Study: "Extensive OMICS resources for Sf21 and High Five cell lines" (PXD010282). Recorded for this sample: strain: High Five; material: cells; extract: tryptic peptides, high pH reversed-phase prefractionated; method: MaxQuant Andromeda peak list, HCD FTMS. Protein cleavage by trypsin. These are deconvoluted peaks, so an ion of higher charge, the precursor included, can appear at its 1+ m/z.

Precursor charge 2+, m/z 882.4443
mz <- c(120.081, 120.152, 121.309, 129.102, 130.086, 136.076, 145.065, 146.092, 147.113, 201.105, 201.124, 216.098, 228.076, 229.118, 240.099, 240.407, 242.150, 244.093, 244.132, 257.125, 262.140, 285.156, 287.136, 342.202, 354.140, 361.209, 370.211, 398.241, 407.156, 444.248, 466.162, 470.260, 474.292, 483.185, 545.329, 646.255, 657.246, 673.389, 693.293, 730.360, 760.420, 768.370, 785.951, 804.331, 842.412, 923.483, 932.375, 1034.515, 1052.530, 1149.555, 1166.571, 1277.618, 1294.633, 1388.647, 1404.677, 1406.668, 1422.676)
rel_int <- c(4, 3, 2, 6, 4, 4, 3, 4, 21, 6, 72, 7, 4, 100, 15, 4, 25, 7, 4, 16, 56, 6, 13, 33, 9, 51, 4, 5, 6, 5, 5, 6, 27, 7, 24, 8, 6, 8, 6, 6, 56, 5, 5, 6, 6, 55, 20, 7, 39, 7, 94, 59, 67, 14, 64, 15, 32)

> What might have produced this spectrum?
DLIQQNEYSQALVDK
Probability: 99%
Runners-up: n/a

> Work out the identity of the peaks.
| m/z | ion |
|---|---|
| 229.118 | b2 |
| 1166.571 | y10 |
| 201.124 | a2 |
| 1294.633 | y11 |
| 1404.677 | y12-H2O |
| 262.140 | y2 |
| 760.420 | y7 |
| 923.483 | y8 |
| 361.209 | y3 |
| 1052.530 | y9 |
| 342.202 | b3 |
| 1422.676 | y12 |
| 474.292 | y4 |
| 242.150 | int. IQ |
| 545.329 | y5 |
| 147.113 | y1 |
| 257.125 | int. QQ |
| 287.136 | int. SQA |
| 673.389 | y6 |
| 1034.515 | y9-H2O |
| 244.093 | int. NE |
| 216.098 | int. SQ |
| 129.102 | y1-H2O |
| 470.260 | b4 |
| 407.156 | int. NEY |
| 370.211 | int. IQQ |
| 136.076 | imm Y |
| 130.086 | y1-NH3 |
| 244.132 | y2-H2O |

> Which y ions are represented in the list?
y1, y2, y3, y4, y5, y6, y7, y8, y9, y10, y11 and y12.

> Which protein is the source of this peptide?
Ribosome-binding protein 1-like isoform X1 (LOC113504836, A0A7E5WSG9, Trichoplusia ni), residues 804 to 818.

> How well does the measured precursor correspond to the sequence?
Theoretical m/z = 882.4441, thus error = +0.2 ppm.